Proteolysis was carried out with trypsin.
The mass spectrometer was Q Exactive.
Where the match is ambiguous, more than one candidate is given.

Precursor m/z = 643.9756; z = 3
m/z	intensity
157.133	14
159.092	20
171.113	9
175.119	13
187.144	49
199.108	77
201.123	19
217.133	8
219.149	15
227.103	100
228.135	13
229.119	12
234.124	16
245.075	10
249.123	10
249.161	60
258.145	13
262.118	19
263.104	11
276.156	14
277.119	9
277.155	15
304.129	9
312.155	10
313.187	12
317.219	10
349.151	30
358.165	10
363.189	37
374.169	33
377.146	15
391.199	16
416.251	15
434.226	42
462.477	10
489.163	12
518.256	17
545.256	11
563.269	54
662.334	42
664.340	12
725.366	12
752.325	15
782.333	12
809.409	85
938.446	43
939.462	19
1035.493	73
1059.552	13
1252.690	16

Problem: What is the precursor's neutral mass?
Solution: The calculation (m/z − 1.00728) × 3 returns 1928.905 Da.

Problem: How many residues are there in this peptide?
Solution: The peptide has 16 residues.

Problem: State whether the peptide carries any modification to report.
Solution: Modifications to report: none.

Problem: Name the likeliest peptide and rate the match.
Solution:
#1 YLNFDELPEFVEASEK 99%

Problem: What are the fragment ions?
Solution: 199.108 [int PE-CO] | 201.123 [int VE-CO] | 227.103 [int PE] | 228.135 [int LN] | 229.119 [int VE] | 234.124 [int NF-CO] | 245.075 [int DE] | 249.123 [int EF-CO] | 249.161 [a2] | 258.145 [y2-H2O] | 262.118 [int NF] | 263.104 [int FD] | 276.156 [y2] | 277.119 [int EF] | 277.155 [b2] | 363.189 [y3] | 374.169 [b3-NH3] | 377.146 [int NFD] | 391.199 [b3] | 434.226 [y4] | 518.256 [y9++] | 545.256 [y5-H2O] | 563.269 [y5] | 662.334 [y6] | 782.333 [b6] | 809.409 [y7] | 938.446 [y8] | 1035.493 [y9]